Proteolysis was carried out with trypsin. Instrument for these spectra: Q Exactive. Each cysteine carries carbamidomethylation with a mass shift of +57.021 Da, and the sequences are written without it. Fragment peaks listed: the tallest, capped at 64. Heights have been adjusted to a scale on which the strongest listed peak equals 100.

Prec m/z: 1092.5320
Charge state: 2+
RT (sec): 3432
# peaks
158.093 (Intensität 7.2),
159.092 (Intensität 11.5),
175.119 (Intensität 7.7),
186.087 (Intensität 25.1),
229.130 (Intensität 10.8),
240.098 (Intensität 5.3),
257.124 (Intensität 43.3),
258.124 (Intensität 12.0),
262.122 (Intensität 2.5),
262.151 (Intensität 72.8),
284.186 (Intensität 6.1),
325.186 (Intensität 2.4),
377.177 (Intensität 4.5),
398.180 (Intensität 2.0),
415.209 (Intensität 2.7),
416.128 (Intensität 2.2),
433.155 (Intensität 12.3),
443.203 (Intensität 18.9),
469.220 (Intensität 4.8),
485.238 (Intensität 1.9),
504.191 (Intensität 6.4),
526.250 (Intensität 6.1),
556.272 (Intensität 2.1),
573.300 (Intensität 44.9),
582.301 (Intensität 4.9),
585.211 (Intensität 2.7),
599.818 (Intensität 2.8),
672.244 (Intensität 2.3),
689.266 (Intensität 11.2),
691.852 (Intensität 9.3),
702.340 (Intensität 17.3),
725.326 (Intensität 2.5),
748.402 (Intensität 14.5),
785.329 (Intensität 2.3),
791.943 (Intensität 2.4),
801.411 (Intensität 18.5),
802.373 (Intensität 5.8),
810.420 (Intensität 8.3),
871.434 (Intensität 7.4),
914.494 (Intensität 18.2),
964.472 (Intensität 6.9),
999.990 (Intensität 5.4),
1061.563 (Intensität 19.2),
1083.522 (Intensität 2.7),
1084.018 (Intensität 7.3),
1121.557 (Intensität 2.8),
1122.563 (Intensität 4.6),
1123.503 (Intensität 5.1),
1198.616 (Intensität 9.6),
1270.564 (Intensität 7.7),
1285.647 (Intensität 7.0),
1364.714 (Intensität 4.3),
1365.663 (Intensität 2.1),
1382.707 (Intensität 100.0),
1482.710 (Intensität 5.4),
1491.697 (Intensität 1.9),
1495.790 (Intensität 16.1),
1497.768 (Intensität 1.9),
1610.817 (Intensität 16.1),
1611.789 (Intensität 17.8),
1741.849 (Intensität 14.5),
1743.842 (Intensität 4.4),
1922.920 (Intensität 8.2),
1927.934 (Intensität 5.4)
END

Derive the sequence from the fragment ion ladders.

The precursor appears at m/z 1092.5320 with charge 2+; its neutral mass is 2183.049 Da.

The y series is read from the C-terminus and starts from water plus a proton (19.018):
y1 175.119: +156.101 = R
y2 262.151: +87.032 = S
y3 377.177: +115.026 = D
y5 573.300: +196.123 = a gap that may be P + V (this step gives no order)
y6 702.340: +129.040 = E
y7 801.411: +99.071 = V
y8 914.494: +113.083 = L/I
y9 1061.563: +147.069 = F
y10 1198.616: +137.053 = H
y11 1285.647: +87.031 = S
y12 1382.707: +97.060 = P
y13 1495.790: +113.083 = L/I
y14 1610.817: +115.027 = D
y15 1741.849: +131.032 = M
y16 1927.934: +186.085 = W
The gap from the last y ion to the whole peptide (MH+) is 256.12, which corresponds to a mass that would fit Q + Q

For the b series, read from the N-terminus and start from a proton (1.007):
b2 186.087: +185.080 = a gap that may be A + N, or G + Q (this step gives no order)
b3 257.124: +71.037 = A
b4 443.203: +186.079 = W
b6 689.266: +246.063 = a gap that may be D + M (this step gives no order)
b 1123.503: +434.237 = an unresolved gap
b 1270.564: +147.061 = F
b 1482.710: +212.146 = a gap that may be L/I + V (this step gives no order)
b 1922.920: +440.210 = an unresolved gap
From the final b ion to the whole peptide (MH+ minus water): 243.13 = a gap that may be D + K, or R + S (this step gives no order)

So far the sequence reads <185.080>AWMDLPSHFLVE<196.123>DSR, with masses in place of the unread parts. L is written for L/I.

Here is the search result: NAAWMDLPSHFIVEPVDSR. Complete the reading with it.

185.080 Da is NA, whose residues add up to 185.080.
196.123 Da is PV, whose residues add up to 196.121.
Its calculated mass is 2183.047 Da, and the precursor gives 2183.049.

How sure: confident, 99%
Marked peaks:
| m/z | ion |
|---|---|
| 158.09 | a2 |
| 159.09 | W immonium |
| 175.12 | y1 |
| 186.09 | b2 |
| 229.13 | a3 |
| 240.10 | b3-17 |
| 257.12 | b3 |
| 258.12 | internal AW |
| 262.15 | y2 |
| 377.18 | y3 |
| 415.21 | a4 |
| 433.16 | internal WMD |
| 443.20 | b4 |
| 469.22 | internal PSHF |
| 504.19 | internal AWMD |
| 556.27 | y5-17 |
| 573.30 | y5 |
| 582.30 | internal PSHFI |
| 599.82 | y10^2 |
| 672.24 | b6-17 |
| 689.27 | b6 |
| 691.85 | y12^2 |
| 702.34 | y6 |
| 748.40 | y13^2 |
| 785.33 | b7-17 |
| 801.41 | y7 |
| 871.43 | y15^2 |
| 914.49 | y8 |
| 964.47 | y16^2 |
| 999.99 | y17^2 |
| 1061.56 | y9 |
| 1083.52 | precursor-18^2 |
| 1084.02 | precursor-17^2 |
| 1123.50 | b10 |
| 1198.62 | y10 |
| 1270.56 | b11 |
| 1285.65 | y11 |
| 1382.71 | y12 |
| 1482.71 | b13 |
| 1495.79 | y13 |
| 1610.82 | y14 |
| 1741.85 | y15 |
| 1922.92 | b17 |
| 1927.93 | y16 |